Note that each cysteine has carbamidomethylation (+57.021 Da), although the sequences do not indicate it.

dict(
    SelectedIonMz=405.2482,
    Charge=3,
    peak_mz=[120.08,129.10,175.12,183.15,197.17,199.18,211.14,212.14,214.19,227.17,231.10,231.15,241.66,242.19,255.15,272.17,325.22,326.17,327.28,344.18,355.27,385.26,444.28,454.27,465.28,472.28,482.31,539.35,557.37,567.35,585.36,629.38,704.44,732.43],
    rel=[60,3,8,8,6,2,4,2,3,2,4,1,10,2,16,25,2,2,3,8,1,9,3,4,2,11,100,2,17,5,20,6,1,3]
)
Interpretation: KITEIFPLPR, probability 99%
PTMs: none
Error: -0.2 ppm
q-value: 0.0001
Species: Trichoplusia ni
Measured neutral mass: 1212.723 Da
Residues whose order the peaks leave open: K1-I2, T3-E4
Fragment ions: 120.08: imm(F), 175.12: y1, 183.15: internal PL-CO, 211.14: internal PL, 214.19: a2, 231.10: internal TE, 241.66: y4++, 242.19: b2, 255.15: y2-NH3, 272.17: y2, 325.22: b3-H2O, 326.17: internal ITE-H2O, 344.18: internal ITE, 385.26: y3, 444.28: a4, 454.27: b4-H2O, 465.28: y4-NH3, 472.28: b4, 482.31: y4, 557.37: a5, 567.35: b5-H2O, 585.36: b5, 629.38: y5, 704.44: a6, 732.43: b6

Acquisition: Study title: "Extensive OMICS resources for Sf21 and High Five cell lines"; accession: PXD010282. Species listed for the study: Spodoptera frugiperda and Trichoplusia ni. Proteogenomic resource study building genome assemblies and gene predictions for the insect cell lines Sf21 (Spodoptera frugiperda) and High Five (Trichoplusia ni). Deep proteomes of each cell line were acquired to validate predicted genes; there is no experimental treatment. Sample conditions: strain: High Five; material: cells; extract: tryptic peptides, high pH reversed-phase prefractionated; method: MaxQuant Andromeda peak list, HCD FTMS. Proteins were subjected to digestion with trypsin. Charge deconvolution was applied to those fragments whose charge was readable.